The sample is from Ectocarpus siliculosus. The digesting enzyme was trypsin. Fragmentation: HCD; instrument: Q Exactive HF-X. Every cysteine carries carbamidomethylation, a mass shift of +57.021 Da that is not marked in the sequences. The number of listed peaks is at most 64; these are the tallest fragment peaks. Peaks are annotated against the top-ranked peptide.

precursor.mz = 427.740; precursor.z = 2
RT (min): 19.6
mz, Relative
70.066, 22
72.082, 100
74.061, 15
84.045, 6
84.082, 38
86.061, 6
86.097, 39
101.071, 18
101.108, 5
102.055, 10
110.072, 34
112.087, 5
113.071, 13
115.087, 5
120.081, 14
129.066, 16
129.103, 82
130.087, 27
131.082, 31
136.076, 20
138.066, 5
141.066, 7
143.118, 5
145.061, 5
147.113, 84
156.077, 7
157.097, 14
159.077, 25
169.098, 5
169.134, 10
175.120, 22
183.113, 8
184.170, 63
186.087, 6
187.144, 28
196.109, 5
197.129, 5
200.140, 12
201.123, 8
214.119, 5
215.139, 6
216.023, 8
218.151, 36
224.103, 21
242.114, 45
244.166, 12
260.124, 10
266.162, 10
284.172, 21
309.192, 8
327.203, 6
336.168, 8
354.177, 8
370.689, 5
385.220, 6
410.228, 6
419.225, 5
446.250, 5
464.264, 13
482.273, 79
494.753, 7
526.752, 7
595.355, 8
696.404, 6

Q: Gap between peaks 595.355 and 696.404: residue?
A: The gap amounts to 101.049; the matching residue is threonine (T) at residue mass 101.048.

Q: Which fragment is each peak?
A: immonium P 70.066 | immonium T 74.061 | immonium K-NH3 84.082 | immonium L/I 86.097 | immonium K 101.108 | immonium H 110.072 | y1-H2O 129.103 | y1-NH3 130.087 | a2 131.082 | b2-H2O 141.066 | y1 147.113 | b2 159.077 | b3-H2O 242.114 | b3 260.124 | y2-H2O 266.162 | y2 284.172 | internal-PTH 336.168 | y3 385.220 | prec-NH3++ 419.225 | y4-H2O 464.264 | y4 482.273 | y5 595.355 | y6 696.404

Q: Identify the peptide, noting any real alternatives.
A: GTTIPTHK (confidence 99%)